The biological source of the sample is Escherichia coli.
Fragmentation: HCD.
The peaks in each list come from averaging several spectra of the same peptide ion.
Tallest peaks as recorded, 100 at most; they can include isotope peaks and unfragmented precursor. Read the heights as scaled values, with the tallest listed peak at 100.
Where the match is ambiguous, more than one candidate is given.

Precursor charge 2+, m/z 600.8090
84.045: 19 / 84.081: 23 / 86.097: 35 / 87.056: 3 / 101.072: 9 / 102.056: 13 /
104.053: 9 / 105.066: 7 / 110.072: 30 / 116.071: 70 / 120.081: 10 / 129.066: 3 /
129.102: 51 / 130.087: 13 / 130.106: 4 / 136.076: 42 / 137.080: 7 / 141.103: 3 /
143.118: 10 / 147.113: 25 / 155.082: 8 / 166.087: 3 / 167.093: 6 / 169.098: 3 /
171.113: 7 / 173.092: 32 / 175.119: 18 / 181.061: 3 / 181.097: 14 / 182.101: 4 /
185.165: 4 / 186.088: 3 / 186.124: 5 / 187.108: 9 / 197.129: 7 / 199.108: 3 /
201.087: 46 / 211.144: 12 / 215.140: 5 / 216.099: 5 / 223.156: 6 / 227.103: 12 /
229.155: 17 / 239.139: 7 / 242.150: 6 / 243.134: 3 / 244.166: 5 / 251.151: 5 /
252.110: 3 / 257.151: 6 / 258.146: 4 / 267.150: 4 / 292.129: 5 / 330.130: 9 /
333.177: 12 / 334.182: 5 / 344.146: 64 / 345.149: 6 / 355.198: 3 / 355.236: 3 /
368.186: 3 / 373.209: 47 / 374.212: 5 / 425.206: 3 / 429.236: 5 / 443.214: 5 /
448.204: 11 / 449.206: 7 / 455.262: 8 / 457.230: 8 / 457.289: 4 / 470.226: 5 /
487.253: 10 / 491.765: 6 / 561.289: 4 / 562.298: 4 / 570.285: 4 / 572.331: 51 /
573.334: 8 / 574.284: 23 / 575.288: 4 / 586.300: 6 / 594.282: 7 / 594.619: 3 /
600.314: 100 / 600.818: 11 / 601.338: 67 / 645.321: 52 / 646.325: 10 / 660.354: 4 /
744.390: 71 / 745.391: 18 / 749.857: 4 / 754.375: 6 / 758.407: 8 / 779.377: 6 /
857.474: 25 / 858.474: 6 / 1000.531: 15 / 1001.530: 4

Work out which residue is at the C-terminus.
Lysine, i.e. K.

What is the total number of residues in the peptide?
11 residues long.

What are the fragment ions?
84.045 → E-H2O immonium
84.081 → K-NH3 immonium
86.097 → L/I immonium
87.056 → N immonium
102.056 → E immonium
129.102 → y1-H2O
130.087 → y1-NH3
130.106 → y1-H2O 13C
143.118 → internal-VA-CO
147.113 → y1
171.113 → internal-VA
173.092 → a2
199.108 → internal-PE-CO
201.087 → b2
227.103 → internal-PE
229.155 → internal-E(me)I-CO
239.139 → internal-E(me)I-H2O
257.151 → internal-E(me)I
258.146 → y2-H2O
344.146 → b3
345.149 → b3 13C
355.198 → y3-H2O
373.209 → y3
374.212 → y3 13C
429.236 → y8++
457.230 → b4
470.226 → y4-NH3
487.253 → y4
491.765 → y9-H2O++
574.284 → y5
575.288 → y5 13C
600.818 → prec++
645.321 → y6
646.325 → y6 13C
744.390 → y7
745.391 → y7 13C
857.474 → y8
858.474 → y8 13C
1000.531 → y9
1001.530 → y9 13C

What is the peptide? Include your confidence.
* AEE(me)IVASNPEK [almost certain]

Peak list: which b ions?
b2, b3 and b4.

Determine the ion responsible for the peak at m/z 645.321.
m/z 645.321 is due to y6, that is, the last 6 residues (ASNPEK), charge 1+.